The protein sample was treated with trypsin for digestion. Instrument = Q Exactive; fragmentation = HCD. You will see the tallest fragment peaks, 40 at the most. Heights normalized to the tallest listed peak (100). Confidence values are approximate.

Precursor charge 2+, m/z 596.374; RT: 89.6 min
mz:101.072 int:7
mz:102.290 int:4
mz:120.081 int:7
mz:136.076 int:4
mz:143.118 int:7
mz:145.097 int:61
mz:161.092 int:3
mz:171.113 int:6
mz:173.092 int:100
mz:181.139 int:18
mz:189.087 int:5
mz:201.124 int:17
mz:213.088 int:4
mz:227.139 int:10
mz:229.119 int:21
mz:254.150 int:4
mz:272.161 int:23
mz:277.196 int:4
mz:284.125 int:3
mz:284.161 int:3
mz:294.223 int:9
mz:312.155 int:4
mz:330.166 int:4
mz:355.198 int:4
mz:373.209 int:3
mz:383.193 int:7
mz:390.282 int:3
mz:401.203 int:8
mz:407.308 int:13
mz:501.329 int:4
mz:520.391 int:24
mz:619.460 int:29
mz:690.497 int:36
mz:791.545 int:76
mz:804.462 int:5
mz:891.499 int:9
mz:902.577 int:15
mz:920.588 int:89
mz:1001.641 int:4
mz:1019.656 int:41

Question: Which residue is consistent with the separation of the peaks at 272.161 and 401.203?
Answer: The spacing comes out at 129.042. That corresponds to glutamate (E), residue mass 129.043.

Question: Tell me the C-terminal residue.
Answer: R, that is, arginine.

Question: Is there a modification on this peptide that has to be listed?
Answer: Yes, report a heavy SILAC label on R11.

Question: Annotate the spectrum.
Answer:
mz,ion
181.139,y1
294.223,y2
407.308,y3
520.391,y4
619.460,y5
690.497,y6
791.545,y7
920.588,y8
1019.656,y9
173.092,b2
272.161,b3
401.203,b4
277.196,y2-NH3
390.282,y3-NH3
902.577,y8-H2O
1001.641,y9-H2O
501.329,y9-H2O 2+
254.150,b3-H2O
383.193,b4-H2O
145.097,a2
373.209,a4
143.118,internal AV-CO
171.113,internal AV
201.124,internal VE-CO
229.119,internal VE
312.155,internal VET-H2O
330.166,internal VET

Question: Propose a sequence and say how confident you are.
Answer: {"TAVETAVLLLR(+6)": "confident, 99%"}